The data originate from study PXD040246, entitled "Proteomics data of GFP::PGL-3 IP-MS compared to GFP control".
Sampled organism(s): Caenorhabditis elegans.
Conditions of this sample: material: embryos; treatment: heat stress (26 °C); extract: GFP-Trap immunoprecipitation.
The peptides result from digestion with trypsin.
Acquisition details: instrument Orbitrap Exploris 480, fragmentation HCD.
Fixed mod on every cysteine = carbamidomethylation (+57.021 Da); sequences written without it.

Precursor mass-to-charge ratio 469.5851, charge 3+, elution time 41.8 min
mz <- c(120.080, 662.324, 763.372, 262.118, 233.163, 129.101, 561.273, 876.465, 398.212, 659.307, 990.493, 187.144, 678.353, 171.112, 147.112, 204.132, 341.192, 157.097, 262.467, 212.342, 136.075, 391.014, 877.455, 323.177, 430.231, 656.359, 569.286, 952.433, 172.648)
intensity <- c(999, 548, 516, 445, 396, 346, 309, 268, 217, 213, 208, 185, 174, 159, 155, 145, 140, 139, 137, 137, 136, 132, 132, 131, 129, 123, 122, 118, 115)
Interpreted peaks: 147.112: y1 +K; 204.132: y2 +G; 341.192: y3 +H; 398.212: y4 +G; 561.273: y5 +Y; 662.324: y6 +T; 763.372: y7 +T; 876.465: y8 +L; 990.493: y9 +N; 569.286: y10++ +F; 171.112: b2 +LG; 129.101: y1-H2O; 157.097: internal GV; 262.118: internal FN; 430.231: internal NLTT; 120.080: F immonium; 136.075: Y immonium
First choice: LGVFNLTTYGHGK
Match confidence: 99%
PTMs: none | Chemical formula: C65H99N17O18 | Share of listed intensity explained: 71% | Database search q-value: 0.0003 | Protein match: Histone deacetylase (hda-3, G5ECH0) | Residues: 270-282 | Precursor neutral mass: 1405.733 Da | Order not shown by the fragments: L1-G2